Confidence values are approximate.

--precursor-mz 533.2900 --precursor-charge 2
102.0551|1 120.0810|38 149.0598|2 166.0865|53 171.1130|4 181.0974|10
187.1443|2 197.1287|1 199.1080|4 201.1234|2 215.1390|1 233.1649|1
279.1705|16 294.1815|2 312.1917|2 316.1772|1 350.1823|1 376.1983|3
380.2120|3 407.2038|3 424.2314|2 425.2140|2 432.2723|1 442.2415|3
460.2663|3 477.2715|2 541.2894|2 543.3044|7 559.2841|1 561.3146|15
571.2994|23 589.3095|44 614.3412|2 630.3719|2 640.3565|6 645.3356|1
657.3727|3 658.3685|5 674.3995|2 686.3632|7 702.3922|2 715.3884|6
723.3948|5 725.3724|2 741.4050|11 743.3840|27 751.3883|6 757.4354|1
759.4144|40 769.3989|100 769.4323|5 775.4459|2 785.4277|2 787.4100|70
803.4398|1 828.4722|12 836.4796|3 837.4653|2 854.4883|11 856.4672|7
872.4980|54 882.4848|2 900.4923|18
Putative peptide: EVRGFPTLF 0.99
Mods: none | Calculated monoisotopic mass: 1064.5655 Da | Explained intensity: 78% | Cleavages seen: 6 of 8 | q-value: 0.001 | From protein: Protein disulfide-isomerase (pdi-3, G5ED07) | Order taken from the database: E1-V2, R3-G4
Annotated peaks: [(769.40, "b7-H2O"), (787.41, "b7"), (872.50, "a8"), (166.09, "y1"), (589.31, "b5"), (759.41, "a7"), (120.08, "F immonium"), (571.30, "b5-H2O"), (900.49, "b8"), (279.17, "y2"), (561.31, "a5"), (181.10, "PT-H2O internal"), (686.36, "b6"), (658.37, "a6"), (199.11, "PT internal"), (171.11, "PT-CO internal"), (442.24, "b4"), (460.27, "VRGF internal"), (294.18, "PTL-H2O internal"), (882.48, "b8-H2O"), (201.12, "a2"), (837.47, "y7"), (425.21, "b4-NH3"), (424.23, "b4-H2O"), (477.27, "y4"), (187.14, "TL-CO internal"), (312.19, "PTL internal"), (215.14, "TL internal"), (197.13, "TL-H2O internal"), (102.06, "a1")]

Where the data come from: The material is from Caenorhabditis elegans. Recorded for this sample: strain: syp-4::ha(ie29); gfp::cosa-1(meIs8); genotype: HA-tagged SYP-4, GFP-tagged COSA-1; material: meiotic nuclei from germline; time: young adult (48 hours after L1); medium: peptone-enriched nematode growth medium with E. coli OP50; treatment: bait: anti-HA antibody (SYP-4::HA); extract: anti-HA immunoprecipitation, in-gel digestion. Cleavage enzyme: chymotrypsin.